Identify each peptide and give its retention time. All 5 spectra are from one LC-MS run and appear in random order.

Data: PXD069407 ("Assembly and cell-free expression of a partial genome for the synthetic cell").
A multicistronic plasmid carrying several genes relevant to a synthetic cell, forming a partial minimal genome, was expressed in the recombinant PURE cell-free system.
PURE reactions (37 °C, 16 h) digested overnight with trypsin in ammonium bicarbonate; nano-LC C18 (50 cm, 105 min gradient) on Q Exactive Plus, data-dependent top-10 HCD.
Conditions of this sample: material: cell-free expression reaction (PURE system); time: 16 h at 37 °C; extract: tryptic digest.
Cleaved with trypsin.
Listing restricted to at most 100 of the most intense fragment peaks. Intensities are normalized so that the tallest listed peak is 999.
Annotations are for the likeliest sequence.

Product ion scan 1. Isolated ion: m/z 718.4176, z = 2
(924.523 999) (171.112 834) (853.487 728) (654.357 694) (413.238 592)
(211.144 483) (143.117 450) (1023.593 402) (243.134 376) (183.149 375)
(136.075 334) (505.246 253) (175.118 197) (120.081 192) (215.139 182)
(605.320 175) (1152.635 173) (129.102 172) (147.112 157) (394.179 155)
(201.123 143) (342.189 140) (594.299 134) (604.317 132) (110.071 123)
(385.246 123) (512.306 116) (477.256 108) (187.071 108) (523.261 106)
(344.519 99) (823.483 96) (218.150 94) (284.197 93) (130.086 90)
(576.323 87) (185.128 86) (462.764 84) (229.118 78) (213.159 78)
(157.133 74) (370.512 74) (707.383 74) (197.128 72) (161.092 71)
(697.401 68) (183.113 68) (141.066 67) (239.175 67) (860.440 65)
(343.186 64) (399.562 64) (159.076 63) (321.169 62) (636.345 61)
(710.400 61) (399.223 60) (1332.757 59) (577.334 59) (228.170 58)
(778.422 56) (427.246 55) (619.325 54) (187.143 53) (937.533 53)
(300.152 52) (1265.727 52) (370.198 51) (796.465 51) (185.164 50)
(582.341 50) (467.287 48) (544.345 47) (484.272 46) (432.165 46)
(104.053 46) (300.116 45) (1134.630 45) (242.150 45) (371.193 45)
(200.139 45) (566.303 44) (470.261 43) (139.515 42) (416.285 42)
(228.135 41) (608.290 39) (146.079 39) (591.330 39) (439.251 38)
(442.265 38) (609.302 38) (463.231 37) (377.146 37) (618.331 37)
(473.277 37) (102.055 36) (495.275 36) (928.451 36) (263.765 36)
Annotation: 102.06 = E immonium; 110.07 = H immonium; 129.10 = y1-18; 130.09 = y1-17; 143.12 = a2; 147.11 = y1; 157.13 = int LA-28; 171.11 = b2; 185.13 = int LA; 185.16 = int VL-28; 200.14 = y2-18; 201.12 = y2-17; 213.16 = int VL; 215.14 = int LE-28; 218.15 = y2; 228.14 = int VAG; 229.12 = int EV; 243.13 = int LE; 284.20 = b3; 300.15 = int EVA; 385.25 = a4; 413.24 = b4; 427.25 = y8(2+); 462.76 = y9(2+); 512.31 = b5; 544.35 = y5; 697.40 = y6; 796.47 = y7; 853.49 = y8; 924.52 = y9; 1023.59 = y10; 1134.63 = y11-18; 1152.64 = y11; 1265.73 = y12
Best hit: AVLEVAGVH(ox)NVLAK (0.90)
Elution time: 96.2 minutes

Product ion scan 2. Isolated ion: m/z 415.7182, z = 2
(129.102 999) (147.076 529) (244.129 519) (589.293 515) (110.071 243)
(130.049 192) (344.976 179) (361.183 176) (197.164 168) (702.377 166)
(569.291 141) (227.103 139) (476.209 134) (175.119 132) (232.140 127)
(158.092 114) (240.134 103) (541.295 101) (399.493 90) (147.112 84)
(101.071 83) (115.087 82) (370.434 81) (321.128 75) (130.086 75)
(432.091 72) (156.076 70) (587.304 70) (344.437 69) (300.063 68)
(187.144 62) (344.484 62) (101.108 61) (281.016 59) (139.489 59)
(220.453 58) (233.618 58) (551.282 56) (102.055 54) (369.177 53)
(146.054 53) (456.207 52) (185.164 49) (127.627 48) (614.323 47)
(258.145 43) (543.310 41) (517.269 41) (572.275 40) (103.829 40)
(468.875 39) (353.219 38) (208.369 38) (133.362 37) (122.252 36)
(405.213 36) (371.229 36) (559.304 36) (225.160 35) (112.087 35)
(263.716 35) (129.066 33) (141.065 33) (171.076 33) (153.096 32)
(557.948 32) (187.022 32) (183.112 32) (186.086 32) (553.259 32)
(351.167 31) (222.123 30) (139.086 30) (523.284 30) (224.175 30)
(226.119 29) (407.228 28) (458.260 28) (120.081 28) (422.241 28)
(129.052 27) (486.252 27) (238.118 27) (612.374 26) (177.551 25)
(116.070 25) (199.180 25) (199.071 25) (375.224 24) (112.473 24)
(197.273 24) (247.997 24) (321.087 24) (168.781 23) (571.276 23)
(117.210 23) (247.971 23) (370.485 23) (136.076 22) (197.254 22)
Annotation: 101.07 = Q immonium; 101.11 = K immonium; 102.06 = a1; 129.07 = y1-18; 130.05 = y1-17; 147.08 = y1; 226.12 = y2-18; 227.10 = y2-17; 240.13 = b2-18; 244.13 = y2; 258.15 = b2; 369.18 = b3-18; 456.21 = b4-18; 458.26 = int KESL; 569.29 = b5-18; 587.30 = b5
Best hit: EKESLPQ (0.85); alternatively something else (0.15)
Elution time: 29.4 minutes

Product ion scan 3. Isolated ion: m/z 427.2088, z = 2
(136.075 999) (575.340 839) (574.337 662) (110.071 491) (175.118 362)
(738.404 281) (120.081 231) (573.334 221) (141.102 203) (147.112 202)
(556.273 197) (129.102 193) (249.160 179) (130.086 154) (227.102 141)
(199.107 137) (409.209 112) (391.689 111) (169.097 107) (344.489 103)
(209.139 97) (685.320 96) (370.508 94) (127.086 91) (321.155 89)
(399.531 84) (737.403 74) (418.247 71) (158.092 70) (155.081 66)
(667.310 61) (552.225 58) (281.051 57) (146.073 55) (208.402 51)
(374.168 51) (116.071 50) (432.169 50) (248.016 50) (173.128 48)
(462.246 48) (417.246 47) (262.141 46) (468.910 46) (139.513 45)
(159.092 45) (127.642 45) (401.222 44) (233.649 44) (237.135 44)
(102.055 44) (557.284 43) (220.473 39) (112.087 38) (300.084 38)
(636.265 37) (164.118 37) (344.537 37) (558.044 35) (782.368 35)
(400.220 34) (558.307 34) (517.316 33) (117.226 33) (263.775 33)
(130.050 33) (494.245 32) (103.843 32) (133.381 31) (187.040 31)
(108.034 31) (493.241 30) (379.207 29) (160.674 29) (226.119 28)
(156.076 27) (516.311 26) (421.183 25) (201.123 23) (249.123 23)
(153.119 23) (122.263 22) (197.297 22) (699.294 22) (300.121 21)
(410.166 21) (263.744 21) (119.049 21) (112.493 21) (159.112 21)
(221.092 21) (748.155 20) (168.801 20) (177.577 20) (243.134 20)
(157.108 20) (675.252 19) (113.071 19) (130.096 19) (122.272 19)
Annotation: 102.06 = E immonium; 120.08 = F immonium; 129.10 = y1-18; 130.09 = y1-17; 141.10 = a2; 147.11 = y1; 169.10 = b2; 262.14 = y2; 391.69 = y6(2+); 409.21 = y3; 556.27 = y4; 667.31 = y5-18; 685.32 = y5; 782.37 = y6
Best hit: APEFFDK (0.99)
Elution time: 64.1 minutes

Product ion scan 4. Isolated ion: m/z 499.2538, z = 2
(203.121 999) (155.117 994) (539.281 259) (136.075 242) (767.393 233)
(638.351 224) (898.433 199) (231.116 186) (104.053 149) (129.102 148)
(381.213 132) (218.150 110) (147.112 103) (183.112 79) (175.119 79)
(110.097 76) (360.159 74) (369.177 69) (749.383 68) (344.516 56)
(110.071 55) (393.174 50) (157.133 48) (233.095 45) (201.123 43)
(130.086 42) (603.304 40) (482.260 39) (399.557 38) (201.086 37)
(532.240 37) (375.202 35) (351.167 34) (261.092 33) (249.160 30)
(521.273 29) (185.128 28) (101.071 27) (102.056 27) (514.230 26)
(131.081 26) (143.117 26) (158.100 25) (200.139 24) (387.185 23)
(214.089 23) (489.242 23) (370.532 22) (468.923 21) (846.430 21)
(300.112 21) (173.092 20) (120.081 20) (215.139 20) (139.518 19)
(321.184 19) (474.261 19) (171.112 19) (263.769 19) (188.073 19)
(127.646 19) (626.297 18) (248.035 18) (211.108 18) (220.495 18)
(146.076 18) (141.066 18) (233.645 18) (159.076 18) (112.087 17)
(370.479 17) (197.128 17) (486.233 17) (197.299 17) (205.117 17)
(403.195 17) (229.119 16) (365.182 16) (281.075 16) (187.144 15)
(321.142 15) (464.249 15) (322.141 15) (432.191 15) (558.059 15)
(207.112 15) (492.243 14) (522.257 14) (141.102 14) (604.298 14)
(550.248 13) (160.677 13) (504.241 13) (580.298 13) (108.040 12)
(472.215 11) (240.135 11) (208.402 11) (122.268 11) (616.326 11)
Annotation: 102.06 = E immonium; 104.05 = M immonium; 129.10 = y1-18; 130.09 = y1-17; 131.08 = int GT-28; 136.08 = Y immonium; 141.07 = int GT-18; 147.11 = y1; 159.08 = int GT; 200.14 = y2-18; 201.12 = y2-17; 203.12 = a2; 211.11 = int EV-18; 218.15 = y2; 229.12 = int EV; 231.12 = b2; 233.10 = int ME-28; 261.09 = int ME; 322.14 = int GTY; 360.16 = b3; 381.21 = y3; 387.19 = int EVGT; 393.17 = int GTYA; 464.25 = y4-18; 482.26 = y4; 521.27 = y5-18; 522.26 = y5-17; 539.28 = y5; 638.35 = y6; 749.38 = y7-18; 767.39 = y7; 898.43 = y8
Best hit: VMEVGTYAK (0.99)
Elution time: 51.3 minutes

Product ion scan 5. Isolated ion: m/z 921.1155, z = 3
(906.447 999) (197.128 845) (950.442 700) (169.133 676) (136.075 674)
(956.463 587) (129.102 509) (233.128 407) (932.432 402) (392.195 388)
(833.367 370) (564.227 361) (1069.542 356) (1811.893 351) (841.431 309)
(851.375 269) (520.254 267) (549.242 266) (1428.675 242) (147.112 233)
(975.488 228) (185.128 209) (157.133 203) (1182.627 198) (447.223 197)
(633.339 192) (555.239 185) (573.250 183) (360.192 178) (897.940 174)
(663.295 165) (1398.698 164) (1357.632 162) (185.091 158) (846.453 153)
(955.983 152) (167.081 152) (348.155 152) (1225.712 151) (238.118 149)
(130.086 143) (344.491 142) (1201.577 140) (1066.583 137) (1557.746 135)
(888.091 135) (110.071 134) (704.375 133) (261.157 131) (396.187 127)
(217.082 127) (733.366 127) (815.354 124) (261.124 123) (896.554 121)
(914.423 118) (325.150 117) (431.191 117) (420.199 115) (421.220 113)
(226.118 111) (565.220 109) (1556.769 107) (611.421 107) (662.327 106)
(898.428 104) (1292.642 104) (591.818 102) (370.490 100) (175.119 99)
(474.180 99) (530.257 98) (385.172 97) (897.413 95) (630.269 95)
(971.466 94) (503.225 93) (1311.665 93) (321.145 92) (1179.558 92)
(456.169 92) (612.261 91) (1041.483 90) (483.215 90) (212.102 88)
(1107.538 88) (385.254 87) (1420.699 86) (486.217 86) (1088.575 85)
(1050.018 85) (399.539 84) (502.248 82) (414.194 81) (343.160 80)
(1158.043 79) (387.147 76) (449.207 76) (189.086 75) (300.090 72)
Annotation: 110.07 = H immonium; 129.10 = y1-18; 130.09 = y1-17; 136.08 = Y immonium; 147.11 = y1; 157.13 = int AL-28; 167.08 = int PS-18; 169.13 = a2; 185.09 = int PS; 185.13 = int AL; 189.09 = int ST; 197.13 = b2; 217.08 = int TD; 233.13 = int PY-28; 261.12 = int PY; 261.16 = y2; 343.16 = int PSAS; 348.16 = int PYS; 360.19 = b3; 392.20 = y3; 414.19 = int PSASA; 421.22 = y7(2+); 447.22 = b4; 503.23 = y4-17; 520.25 = y4; 530.26 = b5-18; 564.23 = int PYSTD; 591.82 = y10(2+); 633.34 = y5; 663.30 = b6; 704.38 = y6; 833.37 = b8-18; 841.43 = y7; 851.38 = b8; 888.09 = y25(3+); 897.94 = y17-17(2+); 906.45 = y17(2+); 932.43 = b9-18; 950.44 = b9; 955.98 = y18(2+); 956.46 = y8; 1050.02 = y20(2+); 1069.54 = y9; 1107.54 = y21(2+); 1182.63 = y10; 1201.58 = y23(2+); 1311.67 = y11; 1398.70 = y12; 1556.77 = y14; 1811.89 = y17
Best hit: VPYSTDSTVPSASASELIDHALQMNK (0.99)
Elution time: 104.6 minutes